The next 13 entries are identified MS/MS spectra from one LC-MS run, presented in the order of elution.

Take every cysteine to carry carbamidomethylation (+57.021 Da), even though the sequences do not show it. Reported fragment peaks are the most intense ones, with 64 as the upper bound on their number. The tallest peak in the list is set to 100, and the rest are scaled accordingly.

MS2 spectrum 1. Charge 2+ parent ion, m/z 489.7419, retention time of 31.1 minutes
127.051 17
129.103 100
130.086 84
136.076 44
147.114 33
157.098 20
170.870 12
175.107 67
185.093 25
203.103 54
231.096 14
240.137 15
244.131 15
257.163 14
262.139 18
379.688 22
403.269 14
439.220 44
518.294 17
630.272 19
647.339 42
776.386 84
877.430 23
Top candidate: TTEEDKQK
Est. probability: 99%
Molecular formula: C39H67N11O18
Bond coverage: 6 of 7
Taxon: Homo sapiens
Fragment assignments:
* 129.103 = y1-H2O
* 130.086 = y1-NH3
* 147.114 = y1
* 175.107 = a2
* 185.093 = b2-H2O
* 203.103 = b2
* 244.131 = DK internal
* 257.163 = y2-H2O
* 379.688 = y6-H2O 2+
* 403.269 = y3
* 439.220 = y7 2+
* 518.294 = y4
* 647.339 = y5
* 776.386 = y6
* 877.430 = y7

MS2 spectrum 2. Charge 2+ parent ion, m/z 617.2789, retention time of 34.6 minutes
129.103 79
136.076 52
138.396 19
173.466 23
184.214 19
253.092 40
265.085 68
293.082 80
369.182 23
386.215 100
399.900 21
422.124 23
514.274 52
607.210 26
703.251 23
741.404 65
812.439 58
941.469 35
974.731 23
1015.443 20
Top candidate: M[Dioxidation]EEANIQPNR
Est. probability: 90%
Molecular formula: C48H80N16O20S
Bond coverage: 6 of 9
Taxon: Homo sapiens
Fragment assignments:
* 265.085 = a2
* 293.082 = b2
* 386.215 = y3
* 422.124 = b3
* 514.274 = y4
* 607.210 = b5
* 703.251 = b6-NH3
* 741.404 = y6
* 812.439 = y7
* 941.469 = y8

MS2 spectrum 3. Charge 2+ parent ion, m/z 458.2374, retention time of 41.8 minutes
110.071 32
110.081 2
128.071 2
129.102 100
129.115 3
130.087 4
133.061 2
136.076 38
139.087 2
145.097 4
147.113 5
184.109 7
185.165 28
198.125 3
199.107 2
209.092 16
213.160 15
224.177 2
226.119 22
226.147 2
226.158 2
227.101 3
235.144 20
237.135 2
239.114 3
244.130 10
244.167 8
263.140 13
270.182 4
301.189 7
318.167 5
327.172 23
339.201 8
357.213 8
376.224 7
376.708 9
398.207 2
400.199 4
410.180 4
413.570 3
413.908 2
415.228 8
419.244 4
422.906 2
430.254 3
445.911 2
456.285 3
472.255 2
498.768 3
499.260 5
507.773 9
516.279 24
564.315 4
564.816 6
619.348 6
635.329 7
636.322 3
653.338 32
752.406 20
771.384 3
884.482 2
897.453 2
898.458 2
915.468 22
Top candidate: YVHTNGPK
Est. probability: 99%
Molecular formula: C41H62N12O12
Bond coverage: 7 of 7
Taxon: Homo sapiens
Fragment assignments:
* 110.071 = immonium H
* 129.102 = y1-H2O
* 130.087 = y1-NH3
* 136.076 = immonium Y
* 147.113 = y1
* 235.144 = a2
* 237.135 = VH internal
* 239.114 = HT internal
* 244.167 = y2
* 263.140 = b2
* 301.189 = y3
* 318.167 = y6-H2O 2+
* 327.172 = y6 2+
* 376.708 = y7 2+
* 398.207 = y4-NH3
* 400.199 = b3
* 410.180 = HTNG internal
* 415.228 = y4
* 516.279 = y5
* 635.329 = y6-H2O
* 653.338 = y6
* 752.406 = y7
* 915.468 = parent

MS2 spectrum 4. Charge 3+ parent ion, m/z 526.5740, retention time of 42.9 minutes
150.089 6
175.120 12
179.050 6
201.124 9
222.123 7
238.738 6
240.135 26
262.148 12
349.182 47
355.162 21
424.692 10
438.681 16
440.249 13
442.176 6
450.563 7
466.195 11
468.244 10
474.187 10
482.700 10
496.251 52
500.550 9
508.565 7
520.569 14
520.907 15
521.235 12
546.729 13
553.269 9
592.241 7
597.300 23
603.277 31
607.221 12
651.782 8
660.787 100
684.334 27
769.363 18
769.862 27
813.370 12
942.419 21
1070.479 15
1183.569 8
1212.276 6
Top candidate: EKDIQEESTFSSR plus a sodium ion in place of a proton (+21.982 Da), site not determined
Est. probability: 90%
Taxon: Homo sapiens
Fragment assignments:
* 175.120 = y1
* 240.135 = b2-H2O
* 262.148 = y2
* 349.182 = y3
* 355.162 = b3-H2O
* 438.681 = b7-H2O 2+
* 468.244 = b4-H2O
* 474.187 = y8-NH3 2+
* 482.700 = y8 2+
* 496.251 = y4
* 520.569 = parent-H2O 3+
* 520.907 = parent-NH3 3+
* 546.729 = y9 2+
* 597.300 = y5
* 603.277 = y10 2+
* 651.782 = y11-H2O 2+
* 660.787 = y11 2+
* 684.334 = y6
* 813.370 = y7

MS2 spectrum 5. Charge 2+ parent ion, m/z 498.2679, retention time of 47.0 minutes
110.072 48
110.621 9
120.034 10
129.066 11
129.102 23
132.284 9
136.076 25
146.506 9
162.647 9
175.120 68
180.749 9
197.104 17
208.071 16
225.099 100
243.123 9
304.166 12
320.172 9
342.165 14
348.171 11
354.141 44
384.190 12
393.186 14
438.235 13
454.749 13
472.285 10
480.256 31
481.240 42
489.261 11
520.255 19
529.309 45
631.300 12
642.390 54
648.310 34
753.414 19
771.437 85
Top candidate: SHELGPSLR
Est. probability: 99%
Molecular formula: C42H70N14O14
Bond coverage: 6 of 8
Taxon: Homo sapiens
Fragment assignments:
* 110.072 = immonium H
* 175.120 = y1
* 197.104 = a2
* 225.099 = b2
* 354.141 = b3
* 454.749 = y8 2+
* 472.285 = y4
* 489.261 = parent-H2O 2+
* 529.309 = y5
* 642.390 = y6
* 753.414 = y7-H2O
* 771.437 = y7

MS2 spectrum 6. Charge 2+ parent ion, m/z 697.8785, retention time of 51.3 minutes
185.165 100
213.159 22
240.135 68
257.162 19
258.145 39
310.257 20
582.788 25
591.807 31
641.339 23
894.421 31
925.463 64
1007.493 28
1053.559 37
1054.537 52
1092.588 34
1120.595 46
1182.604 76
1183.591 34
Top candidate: LVEKGETDLIQK with a sodium ion in place of a proton (+21.982 Da) (unlocalised)
Est. probability: 90%
Taxon: Homo sapiens
Fragment assignments:
* 185.165 = a2
* 213.159 = b2
* 257.162 = y2-H2O
* 258.145 = y2-NH3
* 591.807 = y10 2+
* 641.339 = y11 2+
* 894.421 = b8
* 925.463 = y8
* 1007.493 = b9
* 1053.559 = y9
* 1092.588 = a10
* 1120.595 = b10
* 1182.604 = y10

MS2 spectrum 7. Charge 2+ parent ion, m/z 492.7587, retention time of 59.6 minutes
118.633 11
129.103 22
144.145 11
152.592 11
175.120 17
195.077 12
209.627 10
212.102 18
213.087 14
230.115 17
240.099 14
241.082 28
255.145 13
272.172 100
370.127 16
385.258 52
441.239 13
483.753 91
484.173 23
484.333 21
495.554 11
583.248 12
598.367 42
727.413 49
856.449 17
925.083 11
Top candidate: QEENVIPR
Est. probability: 99%
Molecular formula: C41H69N13O15
Bond coverage: 7 of 7
Taxon: Homo sapiens
Fragment assignments:
* 175.120 = y1
* 230.115 = a2
* 240.099 = b2-H2O
* 241.082 = b2-NH3
* 255.145 = y2-NH3
* 272.172 = y2
* 370.127 = b3-NH3
* 385.258 = y3
* 483.753 = parent-H2O 2+
* 484.173 = b4-NH3
* 484.333 = y4
* 598.367 = y5
* 727.413 = y6
* 856.449 = y7

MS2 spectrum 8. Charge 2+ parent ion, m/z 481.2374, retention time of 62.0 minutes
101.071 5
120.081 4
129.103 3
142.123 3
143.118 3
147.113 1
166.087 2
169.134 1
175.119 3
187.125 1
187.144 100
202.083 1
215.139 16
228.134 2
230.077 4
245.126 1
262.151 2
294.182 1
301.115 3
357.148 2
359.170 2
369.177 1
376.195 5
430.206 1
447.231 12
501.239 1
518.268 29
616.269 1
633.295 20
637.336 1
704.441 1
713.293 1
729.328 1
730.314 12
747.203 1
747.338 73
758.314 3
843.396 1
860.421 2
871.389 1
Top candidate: TLNDAANSR
Est. probability: 99%
Molecular formula: C37H64N14O16
Bond coverage: 8 of 8
Taxon: Homo sapiens
Fragment assignments:
* 175.119 = y1
* 187.144 = a2
* 202.083 = NS internal
* 215.139 = b2
* 228.134 = LN internal
* 230.077 = ND internal
* 245.126 = y2-NH3
* 262.151 = y2
* 301.115 = NDA internal
* 359.170 = y3-NH3
* 376.195 = y3
* 430.206 = y4-NH3
* 447.231 = y4
* 501.239 = y5-NH3
* 518.268 = y5
* 616.269 = y6-NH3
* 633.295 = y6
* 729.328 = y7-H2O
* 730.314 = y7-NH3
* 747.338 = y7
* 843.396 = y8-NH3
* 860.421 = y8

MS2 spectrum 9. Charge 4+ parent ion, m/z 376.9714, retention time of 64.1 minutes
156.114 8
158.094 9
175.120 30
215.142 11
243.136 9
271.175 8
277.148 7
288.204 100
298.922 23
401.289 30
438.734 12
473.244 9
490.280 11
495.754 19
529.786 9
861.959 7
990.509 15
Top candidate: IEKHPEAANLLLR picked at isotope +1
Est. probability: 99%
Molecular formula: C67H114N20O19
Bond coverage: 6 of 12
Taxon: Homo sapiens
Fragment assignments:
* 158.094 = y1-NH3
* 175.120 = y1
* 215.142 = a2
* 243.136 = b2
* 271.175 = y2-NH3
* 288.204 = y2
* 401.289 = y3
* 438.734 = b8 2+
* 490.280 = b4-H2O
* 495.754 = b9 2+
* 990.509 = b9

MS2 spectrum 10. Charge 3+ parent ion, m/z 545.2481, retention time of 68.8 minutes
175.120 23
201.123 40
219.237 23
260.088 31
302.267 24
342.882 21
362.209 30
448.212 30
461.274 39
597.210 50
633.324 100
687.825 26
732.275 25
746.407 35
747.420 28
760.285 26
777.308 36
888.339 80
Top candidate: SGDSEVYQLGDVSQK and a sodium ion in place of a proton (+21.982 Da), position not fixed by the fragments
Est. probability: 90%
Taxon: Homo sapiens
Fragment assignments:
* 260.088 = b3
* 362.209 = y3
* 461.274 = y4
* 597.210 = b6
* 633.324 = y6
* 687.825 = y12 2+
* 746.407 = y7
* 760.285 = b7
* 888.339 = b8

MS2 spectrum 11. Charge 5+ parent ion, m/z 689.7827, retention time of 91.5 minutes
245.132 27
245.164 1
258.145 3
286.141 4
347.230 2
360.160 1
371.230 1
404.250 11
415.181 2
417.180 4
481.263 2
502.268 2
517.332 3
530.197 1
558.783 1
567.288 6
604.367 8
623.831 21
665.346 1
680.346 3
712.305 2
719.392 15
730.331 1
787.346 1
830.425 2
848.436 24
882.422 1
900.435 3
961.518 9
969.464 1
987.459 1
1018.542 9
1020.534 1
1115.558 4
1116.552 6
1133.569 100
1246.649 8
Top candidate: VIQALAMKGDVENIEVVQKMLN[Deamidated]GLEDSIGLSK picked at isotope +2
Est. probability: 90%
Molecular formula: C149H256N38O50S2
Bond coverage: 10 of 31
Taxon: Homo sapiens
Fragment assignments:
* 245.132 = ML internal
* 258.145 = SIG internal
* 286.141 = LN[Deamidated]G internal
* 347.230 = y3
* 360.160 = MLN[Deamidated] internal
* 371.230 = SIGL internal
* 404.250 = y4
* 415.181 = N[Deamidated]GLE internal
* 417.180 = MLN[Deamidated]G internal
* 481.263 = y9 2+
* 517.332 = y5
* 567.288 = y11 2+
* 604.367 = y6
* 623.831 = y12 2+
* 680.346 = y13-H2O 2+
* 719.392 = y7
* 830.425 = y8-H2O
* 848.436 = y8
* 961.518 = y9
* 1018.542 = y10
* 1115.558 = y11-H2O
* 1116.552 = y11-NH3
* 1133.569 = y11
* 1246.649 = y12

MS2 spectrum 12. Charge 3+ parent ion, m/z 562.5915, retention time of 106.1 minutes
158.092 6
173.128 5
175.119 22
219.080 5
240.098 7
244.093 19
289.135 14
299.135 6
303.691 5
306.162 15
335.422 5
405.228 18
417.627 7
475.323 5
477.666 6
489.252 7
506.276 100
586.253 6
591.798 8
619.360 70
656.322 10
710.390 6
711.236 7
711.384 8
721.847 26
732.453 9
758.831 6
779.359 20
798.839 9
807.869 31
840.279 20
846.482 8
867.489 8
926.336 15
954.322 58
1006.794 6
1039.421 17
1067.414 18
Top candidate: AGDMENAENILTVMR and a sodium ion in place of a proton (+21.982 Da), position not fixed by the fragments
Est. probability: 90%
Taxon: Homo sapiens
Fragment assignments:
* 158.092 = y1-NH3
* 175.119 = y1
* 244.093 = b3
* 289.135 = y2-NH3
* 306.162 = y2
* 405.228 = y3
* 489.252 = y4-NH3
* 506.276 = y4
* 591.798 = y10 2+
* 619.360 = y5
* 656.322 = y11 2+
* 721.847 = y12 2+
* 732.453 = y6
* 779.359 = y13 2+
* 807.869 = y14 2+
* 840.279 = b8
* 846.482 = y7
* 926.336 = a9
* 954.322 = b9
* 1039.421 = a10
* 1067.414 = b10

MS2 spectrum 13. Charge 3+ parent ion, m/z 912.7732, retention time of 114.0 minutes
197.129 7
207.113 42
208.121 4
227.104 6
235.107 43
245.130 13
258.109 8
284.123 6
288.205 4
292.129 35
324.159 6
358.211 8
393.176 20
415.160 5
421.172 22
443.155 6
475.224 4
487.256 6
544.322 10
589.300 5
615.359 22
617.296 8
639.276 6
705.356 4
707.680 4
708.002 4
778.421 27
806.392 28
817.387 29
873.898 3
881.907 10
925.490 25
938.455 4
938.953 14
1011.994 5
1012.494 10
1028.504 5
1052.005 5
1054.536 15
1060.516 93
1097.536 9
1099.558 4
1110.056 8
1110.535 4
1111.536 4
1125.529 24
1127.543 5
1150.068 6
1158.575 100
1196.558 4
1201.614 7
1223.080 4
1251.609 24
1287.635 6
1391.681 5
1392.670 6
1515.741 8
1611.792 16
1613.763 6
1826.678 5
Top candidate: YAGEPVPFIEPPESFEFYAQQLR with a sodium ion in place of a proton (+21.982 Da); the site is not settled
Est. probability: 90%
Taxon: Homo sapiens
Fragment assignments:
* 197.129 = PV internal
* 207.113 = a2
* 227.104 = EP internal
* 235.107 = b2
* 245.130 = PF internal
* 258.109 = AGE internal
* 284.123 = GEP internal
* 288.205 = y2
* 292.129 = b3
* 324.159 = PPE internal
* 393.176 = a4
* 421.172 = b4
* 544.322 = y4
* 589.300 = a6
* 615.359 = y5
* 617.296 = b6
* 778.421 = y6
* 806.392 = y13 2+
* 881.907 = y14 2+
* 925.490 = y7
* 938.455 = y15 2+
* 1011.994 = y16 2+
* 1012.494 = y16 2+ isotope
* 1052.005 = y17-NH3 2+
* 1054.536 = y8
* 1060.516 = y17 2+
* 1097.536 = a10
* 1110.056 = y18 2+
* 1125.529 = b10
* 1150.068 = y19-NH3 2+
* 1158.575 = y19 2+
* 1201.614 = y9
* 1223.080 = y20 2+
* 1251.609 = y21 2+
* 1611.792 = y13

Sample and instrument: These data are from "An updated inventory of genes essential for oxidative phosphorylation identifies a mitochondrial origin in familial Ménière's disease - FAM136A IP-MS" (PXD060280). The biological material was derived from Homo sapiens. Proteolysis was carried out with trypsin. Fragmentation: HCD; instrument: Orbitrap Exploris 480.